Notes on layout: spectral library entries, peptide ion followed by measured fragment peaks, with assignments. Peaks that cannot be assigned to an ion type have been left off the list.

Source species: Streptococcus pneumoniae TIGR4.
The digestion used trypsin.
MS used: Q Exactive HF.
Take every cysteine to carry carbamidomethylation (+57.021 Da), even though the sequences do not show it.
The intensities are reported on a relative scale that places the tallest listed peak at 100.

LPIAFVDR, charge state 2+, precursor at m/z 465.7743
[86.097, 100%] "Imm-L/I"
[183.149, 88%] "a2"
[70.066, 73%] "Imm-P"
[175.116, 66%] "y1"
[607.321, 51%] "y5"
[211.144, 46%] "b2"
[720.406, 21%] "y6"
[536.279, 13%] "y4"
Reliability: 99%

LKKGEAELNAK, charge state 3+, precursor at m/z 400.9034
[218.150, 100%] "y2"
[147.113, 42%] "y1"
[84.081, 24%] "Imm-K-NH3"
[200.140, 19%] "y2-H2O"
[86.097, 15%] "Imm-L/I"
[130.086, 15%] "y1-NH3"
[201.126, 3%] "y2-NH3"
[445.275, 3%] "y4"
[332.186, 3%] "y3"
[315.171, 2%] "y3-NH3"
[831.437, 2%] "y8"
[556.310, 2%] "y5-H2O"
[101.108, 2%] "Imm-K"
Reliability: 98%

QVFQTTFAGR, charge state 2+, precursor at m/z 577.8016
[120.081, 100%] "Imm-F"
[200.140, 87%] "a2"
[652.343, 62%] "y6"
[927.468, 53%] "y8"
[210.124, 32%] "b2-H2O"
[551.294, 31%] "y5"
[780.400, 30%] "y7"
[763.374, 22%] "y7-NH3"
[276.133, 22%] "internal FQ"
[228.135, 21%] "b2"
[450.248, 21%] "y4"
[175.118, 19%] "y1"
[303.177, 16%] "y3"
[101.072, 15%] "a1"
[84.045, 13%] "Imm-Q-NH3"
[568.794, 11%] "precursor-H2O(2+)"
[375.203, 9%] "b3"
[232.141, 9%] "y2"
[357.192, 8%] "b3-H2O"
[358.179, 8%] "b3-NH3"
[158.092, 7%] "y1-NH3"
[634.325, 6%] "y6-H2O"
[286.154, 5%] "y3-NH3"
[635.311, 5%] "y6-NH3"
[485.252, 4%] "b4-H2O"
[381.702, 4%] "y7-H2O(2+)"
[433.218, 4%] "y4-NH3"
Reliability: 99%